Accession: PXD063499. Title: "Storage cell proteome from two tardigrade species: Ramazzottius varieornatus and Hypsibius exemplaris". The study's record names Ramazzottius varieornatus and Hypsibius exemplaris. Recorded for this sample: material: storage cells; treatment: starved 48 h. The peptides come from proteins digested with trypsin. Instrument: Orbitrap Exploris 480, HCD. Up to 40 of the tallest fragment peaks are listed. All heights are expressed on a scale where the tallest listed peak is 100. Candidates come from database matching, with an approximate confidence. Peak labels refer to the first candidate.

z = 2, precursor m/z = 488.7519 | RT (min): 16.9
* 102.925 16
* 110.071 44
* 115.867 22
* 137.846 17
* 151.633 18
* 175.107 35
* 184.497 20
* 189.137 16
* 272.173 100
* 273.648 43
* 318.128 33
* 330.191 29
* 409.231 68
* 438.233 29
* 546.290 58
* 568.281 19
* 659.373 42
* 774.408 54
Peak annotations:
110.071	immonium H
175.107	a2
272.173	y2
273.648	y4^2
318.128	b3
330.191	y5^2
409.231	y3
438.233	y7^2
546.290	y4
568.281	b5
659.373	y5
774.408	y6
Proposed peptides:
- TTDLHHPR [99%]
Modifications: none
Formula: C41H65N15O13
Calculated monoisotopic mass: 975.4886 Da
Precursor error: +0.6 ppm
Explained intensity: 84%
Bonds covered: 6 of 7
Precursor neutral mass: 975.489 Da
Termini: one end was not made by the enzyme
Residues whose order the peaks leave open: P7-R8